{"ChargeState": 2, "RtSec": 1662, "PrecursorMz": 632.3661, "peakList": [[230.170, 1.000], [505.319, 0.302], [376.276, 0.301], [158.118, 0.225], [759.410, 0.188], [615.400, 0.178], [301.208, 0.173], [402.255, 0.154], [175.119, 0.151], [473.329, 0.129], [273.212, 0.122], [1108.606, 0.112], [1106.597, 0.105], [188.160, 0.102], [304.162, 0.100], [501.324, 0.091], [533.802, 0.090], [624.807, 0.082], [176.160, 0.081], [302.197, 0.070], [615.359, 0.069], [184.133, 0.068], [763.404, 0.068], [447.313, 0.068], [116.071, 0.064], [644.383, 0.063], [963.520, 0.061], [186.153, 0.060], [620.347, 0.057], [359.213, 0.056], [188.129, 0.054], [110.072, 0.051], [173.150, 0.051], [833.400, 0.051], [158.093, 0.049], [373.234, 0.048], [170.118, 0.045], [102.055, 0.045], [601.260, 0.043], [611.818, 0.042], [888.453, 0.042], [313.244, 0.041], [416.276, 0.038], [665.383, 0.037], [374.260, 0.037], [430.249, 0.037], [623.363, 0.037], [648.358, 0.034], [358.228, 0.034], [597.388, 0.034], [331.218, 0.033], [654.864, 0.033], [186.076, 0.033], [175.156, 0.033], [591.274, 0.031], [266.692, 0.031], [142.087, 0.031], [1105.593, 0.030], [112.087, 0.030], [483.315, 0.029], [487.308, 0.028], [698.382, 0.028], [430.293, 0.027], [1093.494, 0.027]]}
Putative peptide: (+229.16)-ATVE(+14.02)DEK(+229.16) (high, 90%)
Modifications: a TMT 6/10/11-plex tag on the N-terminus, methylation on E4 and a TMT 6/10/11-plex tag on K7 | Calculated mass: 1262.7124 Da | Backbone bonds with an ion: 6 of 6 | Source protein: Heat shock cognate 71 kDa protein (Hspa8, P63017) | Location: 551-557 | Organism: Mus musculus | Order not fixed by the main ion series: none
Identified fragments:
102.055: E immonium
230.170: tag ion
273.212: a1+
301.208: b1+
374.260: a2+
376.276: y1+
402.255: b2+
473.329: a3+
483.315: b3-H2O+
487.308: y2-H2O+
501.324: b3+
505.319: y2+
620.347: y3+
623.363: precursor-H2O++
644.383: b4+
759.410: b5+
763.404: y4+
888.453: b6+
963.520: y6+

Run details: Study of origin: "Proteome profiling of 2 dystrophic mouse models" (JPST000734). The sample under study is from Mus musculus. Sample conditions: strain: C57BL/6 background; material: tibialis anterior muscle; health: mixed: healthy and Duchenne muscular dystrophy models; time: 16 weeks of age; multiplexed genotypes: wild type, mdx, mdx52 (3 mice each); fraction: IEF fraction 48. Protease for the digest: trypsin. Precursors were fragmented using HCD; instrument: Q Exactive.